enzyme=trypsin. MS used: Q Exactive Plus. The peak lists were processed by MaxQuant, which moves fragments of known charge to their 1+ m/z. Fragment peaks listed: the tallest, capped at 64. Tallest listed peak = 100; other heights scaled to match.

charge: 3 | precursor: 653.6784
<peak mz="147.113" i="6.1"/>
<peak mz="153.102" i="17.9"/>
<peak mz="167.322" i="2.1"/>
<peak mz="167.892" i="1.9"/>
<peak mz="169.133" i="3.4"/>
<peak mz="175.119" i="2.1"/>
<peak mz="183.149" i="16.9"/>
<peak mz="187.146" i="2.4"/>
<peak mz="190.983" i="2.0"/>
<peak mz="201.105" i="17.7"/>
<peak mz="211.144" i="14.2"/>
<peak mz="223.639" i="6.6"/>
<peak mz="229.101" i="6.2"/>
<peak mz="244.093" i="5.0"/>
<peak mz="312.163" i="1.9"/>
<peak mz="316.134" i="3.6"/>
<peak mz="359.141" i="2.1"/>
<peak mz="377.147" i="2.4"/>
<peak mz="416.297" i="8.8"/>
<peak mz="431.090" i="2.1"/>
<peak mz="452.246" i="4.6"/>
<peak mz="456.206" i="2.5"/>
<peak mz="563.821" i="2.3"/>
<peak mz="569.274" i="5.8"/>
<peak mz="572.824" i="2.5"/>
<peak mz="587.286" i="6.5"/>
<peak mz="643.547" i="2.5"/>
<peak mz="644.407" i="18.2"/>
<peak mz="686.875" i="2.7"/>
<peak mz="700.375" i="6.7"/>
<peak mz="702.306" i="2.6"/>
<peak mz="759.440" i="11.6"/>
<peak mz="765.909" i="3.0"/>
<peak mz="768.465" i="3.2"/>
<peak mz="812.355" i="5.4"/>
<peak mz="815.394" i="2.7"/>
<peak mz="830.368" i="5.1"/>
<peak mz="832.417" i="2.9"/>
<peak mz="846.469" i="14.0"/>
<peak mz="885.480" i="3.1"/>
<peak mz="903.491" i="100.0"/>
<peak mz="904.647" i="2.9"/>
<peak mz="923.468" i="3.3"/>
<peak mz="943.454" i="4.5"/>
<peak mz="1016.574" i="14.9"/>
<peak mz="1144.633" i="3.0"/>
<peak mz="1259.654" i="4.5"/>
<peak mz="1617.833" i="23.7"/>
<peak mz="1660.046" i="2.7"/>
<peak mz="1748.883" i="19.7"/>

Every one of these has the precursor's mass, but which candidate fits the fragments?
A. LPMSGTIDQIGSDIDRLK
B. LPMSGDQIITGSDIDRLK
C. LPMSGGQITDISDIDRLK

Answer A: LPMSGTIDQIGSDIDRLK.

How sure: very strong, 99%
Explained peaks: 147.113: y1+, 183.149: a2+, 201.105: internal PM-CO, 211.144: b2+, 229.101: internal PM, 244.093: internal DQ, 316.134: internal PMS, 377.147: internal MSGT, 416.297: y3+, 452.246: y8++, 563.821: y10-H2O++, 569.274: b6-H2O+, 572.824: y10++, 587.286: b6+, 644.407: y5+, 686.875: y12++, 700.375: b7+, 759.440: y6+, 765.909: y14++, 815.394: b8+, 846.469: y7+, 885.480: y8-H2O+, 903.491: y8+, 923.468: y17++, 943.454: b9+, 1016.574: y9+, 1144.633: y10+, 1259.654: y11+, 1617.833: y15+, 1748.883: y16+